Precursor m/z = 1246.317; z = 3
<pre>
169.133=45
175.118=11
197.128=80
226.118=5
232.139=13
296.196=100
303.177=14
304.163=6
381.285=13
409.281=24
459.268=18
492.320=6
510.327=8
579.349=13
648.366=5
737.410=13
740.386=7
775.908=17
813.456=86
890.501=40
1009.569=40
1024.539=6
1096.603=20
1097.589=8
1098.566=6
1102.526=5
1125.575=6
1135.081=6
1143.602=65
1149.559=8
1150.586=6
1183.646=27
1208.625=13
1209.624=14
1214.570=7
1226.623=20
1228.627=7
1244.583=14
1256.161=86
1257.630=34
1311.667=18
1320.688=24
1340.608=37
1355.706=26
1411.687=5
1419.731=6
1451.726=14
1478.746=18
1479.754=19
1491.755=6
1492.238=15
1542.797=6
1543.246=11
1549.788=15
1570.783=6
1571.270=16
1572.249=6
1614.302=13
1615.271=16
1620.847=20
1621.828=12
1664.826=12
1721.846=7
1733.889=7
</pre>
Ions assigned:
a2 169.133
y1 175.118
b2 197.128
internal QP 226.118
y2 232.139
b3 296.196
y3 303.177
a4 381.285
b4 409.281
y5 459.268
b5-H2O 492.320
b5 510.327
b6-H2O 579.349
b8-H2O 737.410
y9 813.456
y11 1009.569
y12 1096.603
b12 1098.566
y25-NH3²⁺ 1135.081
y25²⁺ 1143.602
y13 1183.646
b13-H2O 1208.625
b13-NH3 1209.624
b13 1226.623
y27²⁺ 1256.161
y28-NH3²⁺ 1311.667
y14 1320.688
y29²⁺ 1355.706
y30²⁺ 1419.731
b15 1451.726
y16 1478.746
y16 M+1 1479.754
y32²⁺ 1491.755
y17 1549.788
y34²⁺ 1570.783
y35²⁺ 1614.302
y18 1620.847
y36²⁺ 1664.826
ID: PVVLTSGTGSQAQPQPAANQALAAGTHSSPVPGSIGVAGR (0.99)
Modifications: none
Monoisotopic mass: 3735.9292 Da
Share of listed intensity explained: 75%
Bond coverage: 23 of 39
Protein match: Pumilio homolog 1 (PUM1, Q14671)
Precursor neutral mass: 3735.929 Da

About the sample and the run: The sample under study is from Homo sapiens. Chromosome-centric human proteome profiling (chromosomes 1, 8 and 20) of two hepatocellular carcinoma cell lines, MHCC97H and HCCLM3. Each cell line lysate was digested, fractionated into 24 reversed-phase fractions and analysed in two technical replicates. Fragmentation = HCD.